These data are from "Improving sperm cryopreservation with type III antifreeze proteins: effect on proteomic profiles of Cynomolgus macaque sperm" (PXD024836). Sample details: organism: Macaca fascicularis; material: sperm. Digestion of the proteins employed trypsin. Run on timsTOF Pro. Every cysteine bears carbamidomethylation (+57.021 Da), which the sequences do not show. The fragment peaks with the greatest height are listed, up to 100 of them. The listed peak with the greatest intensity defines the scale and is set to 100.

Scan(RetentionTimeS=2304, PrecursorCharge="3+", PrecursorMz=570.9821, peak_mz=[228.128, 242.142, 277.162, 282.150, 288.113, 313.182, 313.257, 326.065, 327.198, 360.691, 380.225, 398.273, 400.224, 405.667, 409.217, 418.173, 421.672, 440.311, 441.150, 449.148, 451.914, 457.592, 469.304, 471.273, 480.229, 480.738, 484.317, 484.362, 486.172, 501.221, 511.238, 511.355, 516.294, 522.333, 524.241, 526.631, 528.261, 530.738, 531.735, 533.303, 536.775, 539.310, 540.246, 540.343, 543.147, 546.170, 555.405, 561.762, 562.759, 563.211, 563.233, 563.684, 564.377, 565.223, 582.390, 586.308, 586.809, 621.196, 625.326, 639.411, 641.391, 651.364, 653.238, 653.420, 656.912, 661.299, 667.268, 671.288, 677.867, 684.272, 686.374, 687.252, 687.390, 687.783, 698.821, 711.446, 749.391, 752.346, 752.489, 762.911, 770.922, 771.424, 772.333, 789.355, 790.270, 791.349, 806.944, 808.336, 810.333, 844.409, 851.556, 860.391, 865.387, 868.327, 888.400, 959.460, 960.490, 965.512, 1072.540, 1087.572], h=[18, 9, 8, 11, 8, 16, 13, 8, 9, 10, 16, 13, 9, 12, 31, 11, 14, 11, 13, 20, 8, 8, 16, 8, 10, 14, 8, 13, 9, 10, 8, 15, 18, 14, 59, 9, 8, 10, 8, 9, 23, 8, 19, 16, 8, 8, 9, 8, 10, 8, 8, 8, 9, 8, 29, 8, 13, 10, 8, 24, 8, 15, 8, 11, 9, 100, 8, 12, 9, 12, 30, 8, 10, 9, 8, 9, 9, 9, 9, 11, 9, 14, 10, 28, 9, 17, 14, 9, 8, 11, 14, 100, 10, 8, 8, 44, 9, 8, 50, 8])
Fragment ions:
y3 +AYR: 409.217
y4 +D: 524.241
y5 +H: 661.299
y6 +Q: 789.355
y7 +A: 860.391
y8 +V: 959.460
y8^2: 480.229
y9 +L: 1072.540
y9^2: 536.775
y10^2 +V: 586.308
y14^2: 770.922
b6: 540.343
b7 +V: 639.411
b8 +L: 752.489
b9 +V: 851.556
b14^2: 687.390
y6-NH3: 772.333
y9-NH3^2: 528.261
b6-H2O: 522.333
int AGIA: 313.182
y14^2+i: 771.424
Best match: VAGIAKVLVAQHDAYR (fairly confident)
Chemical formula: C77H127N23O21
Mass error: -19.4 ppm
Share of listed intensity explained: 41%
Residues the ladder does not order: V1-A2, G3-K6, Y15-R16